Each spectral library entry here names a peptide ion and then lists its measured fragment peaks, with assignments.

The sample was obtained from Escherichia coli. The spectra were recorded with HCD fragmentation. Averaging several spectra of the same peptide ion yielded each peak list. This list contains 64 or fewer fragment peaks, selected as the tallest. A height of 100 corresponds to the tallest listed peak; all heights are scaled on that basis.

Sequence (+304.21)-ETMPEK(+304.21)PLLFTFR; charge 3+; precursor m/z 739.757
	101.072,12
	102.056,10 imm. E
	104.054,17 imm. M
	110.073,69
	133.044,11
	139.088,19
	141.094,10
	141.104,15
	143.101,23
	145.102,23
	145.111,18
	147.110,24
	149.118,18
	153.110,10
	157.099,14
	158.094,9 y1-NH3
	159.105,9
	161.112,19
	162.096,8
	163.113,18
	165.119,12
	166.103,11
	175.121,54 y1
	183.115,8
	183.151,12
	197.130,12
	201.185,100
	203.185,29
	205.192,32
	211.146,11
	217.084,10
	219.195,68
	221.196,20
	223.203,21
	227.104,8
	229.120,16
	245.079,23
	305.213,25 cleaved tag
	323.223,58
	376.249,18
	418.298,8
	434.256,52 b1
	451.320,20
	453.238,12
	517.296,16 b2-H2O
	535.305,29 b2
	570.310,12 y4
	620.355,9
	638.352,11 a3
	648.335,8 b3-H2O
	650.333,23
	662.382,8
	662.878,16 b6++
	666.348,25 b3
	683.396,11 y5
	692.913,11
	776.474,18 y10++
	891.480,14
	892.471,11
	893.535,59 y7
	957.039,18
	1104.594,14
	1175.637,9
	1247.727,9
Certainty: high, 99%

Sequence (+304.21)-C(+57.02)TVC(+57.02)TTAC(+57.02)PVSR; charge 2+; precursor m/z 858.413
	133.043,19 imm. C(cam)
	138.055,8
	139.087,11
	141.093,8
	141.103,10
	143.100,15
	145.100,21
	145.110,11
	147.109,14
	149.117,10
	163.098,8
	163.111,9
	165.118,11
	166.102,17
	169.134,17
	175.119,40 y1
	187.108,16
	200.103,7
	201.124,8
	201.183,40
	203.184,10
	205.191,12
	215.103,32
	218.114,10
	219.194,23
	226.119,25
	230.114,9
	245.125,13 y2-NH3
	262.151,13 y2
	298.140,7
	305.209,12 cleaved tag
	314.172,12
	315.167,51
	357.159,9 int(C(+57.02)PV)
	373.222,9
	374.231,36
	397.209,7
	437.247,17 a1
	441.246,22 y4-NH3
	458.273,32 y4
	465.242,39 b1
	548.280,10 b2-H2O
	566.289,17 b2
	601.279,7 y5-NH3
	618.308,13 y5
	637.362,7 a3
	689.344,16 y6
	790.391,15 y7
	825.388,9 b4
	849.410,9 p-H2O++
	891.437,19 y8
	1051.468,40 y9
	1098.516,9 b7
	1150.537,19 y10
	1251.583,42 y11
	1258.558,10 b8
	1367.598,9
	1394.606,9
	1411.617,100
	1497.638,10
	1567.694,8
	1569.708,8
	1571.731,8
	1573.717,23
Certainty: high, 99%

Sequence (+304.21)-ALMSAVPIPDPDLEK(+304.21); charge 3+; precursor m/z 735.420
	104.054,17 imm. M
	110.072,20
	136.076,17
	139.087,13
	141.094,10
	141.103,13
	143.100,18
	145.101,21
	145.110,10
	147.109,17
	149.117,14
	163.098,10
	166.102,20
	183.150,61 int(PI-CO)
	185.093,46 int(PD-CO)
	201.184,37
	203.184,11
	205.191,13
	211.145,21 int(PI)
	213.088,100 int(PD)
	213.160,10
	219.194,41
	221.195,11
	223.202,12
	232.141,19
	253.080,17
	255.087,55
	257.094,12
	259.094,55
	261.101,25
	305.211,26 cleaved tag
	323.222,10
	326.172,17 int(IPD)
	328.115,12 int(DPD)
	345.201,32
	368.172,11
	376.248,62 b1
	380.720,24
	418.294,12
	425.169,10 int(PDPD)
	451.317,80 y1
	453.267,63 y5++
	455.216,9 int(PDLE)
	489.333,55 b2
	533.324,23
	559.306,13 y7++
	562.353,10 y2-H2O
	580.361,37 y2
	620.376,31 b3
	664.365,18
	689.397,34 b4-H2O
	693.447,38 y3
	707.407,39 b4
	750.450,16 a5
	760.433,31 b5-H2O
	778.445,96 b5
	808.473,21 y4
	849.518,10 a6
	877.513,88 b6
	905.526,70 y5
	1004.431,12
	1087.649,11 b8
	1103.501,15
	1117.608,34 y7
Certainty: high, 99%

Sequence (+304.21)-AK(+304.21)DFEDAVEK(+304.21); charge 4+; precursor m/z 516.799
	102.056,20 imm. E
	104.053,8
	110.072,6
	129.103,7
	130.087,4
	139.087,9
	141.094,6
	141.103,8
	143.100,12
	145.101,14
	145.110,8
	147.109,12
	149.117,10
	153.109,35
	157.098,4
	161.111,4
	163.099,5
	163.112,7
	165.119,4
	166.102,9
	175.120,11
	187.127,4
	188.111,3
	201.125,5 int(VE-CO)
	201.184,52
	203.185,16
	205.191,20
	215.122,4
	219.194,44
	221.195,13
	223.202,16
	229.119,4 int(VE)
	233.133,4
	235.109,8
	258.146,9
	298.160,4
	305.211,17 cleaved tag
	308.530,5
	323.222,4
	344.165,5
	376.248,17 b1
	392.147,4 int(DFE)
	404.279,5
	404.778,21 b2++
	418.296,6
	440.280,4
	451.318,49 y1
	461.790,8
	462.292,77 b3++
	521.828,4
	535.827,16 b4++
	562.351,18 y2-H2O
	580.361,48 y2
	586.350,4
	600.348,12 b5++
	619.374,5
	648.857,4 b6-H2O++
	657.361,10
	657.862,100 b6++
	679.434,7 y3
	692.881,4
	693.380,31 b7++
	1010.510,12
	1081.553,3
Certainty: high, 99%